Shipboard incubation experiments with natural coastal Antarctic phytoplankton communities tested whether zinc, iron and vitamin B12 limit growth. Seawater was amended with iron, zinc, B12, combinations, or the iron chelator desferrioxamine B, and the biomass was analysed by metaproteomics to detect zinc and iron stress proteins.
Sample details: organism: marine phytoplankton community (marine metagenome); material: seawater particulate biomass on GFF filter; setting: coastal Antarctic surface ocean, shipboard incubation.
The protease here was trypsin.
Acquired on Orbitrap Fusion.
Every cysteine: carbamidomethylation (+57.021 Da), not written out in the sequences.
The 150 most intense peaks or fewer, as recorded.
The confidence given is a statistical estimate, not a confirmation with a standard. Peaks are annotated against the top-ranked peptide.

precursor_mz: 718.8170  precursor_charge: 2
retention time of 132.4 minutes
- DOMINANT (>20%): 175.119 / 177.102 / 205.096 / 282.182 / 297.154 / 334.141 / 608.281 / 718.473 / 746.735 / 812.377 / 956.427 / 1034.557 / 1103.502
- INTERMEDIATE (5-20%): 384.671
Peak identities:
175.119 y1 +R
608.281 y6
812.377 y8 +GF
956.427 y10 +GS
1103.502 y11 +F
205.096 b2 +GF
334.141 b3 +E
177.102 a2
Best match: GFEFGSGFGGTSMR [strong, 90%]
Mods: none | Molecular formula: C63H89N17O20S | Mass error: +0.3 ppm | Backbone bonds with an ion: 6 of 13 | Precursor neutral mass: 1435.619 Da | Stretches of unproven order: G1-F2, G5-S6, G7-F8, G9-M13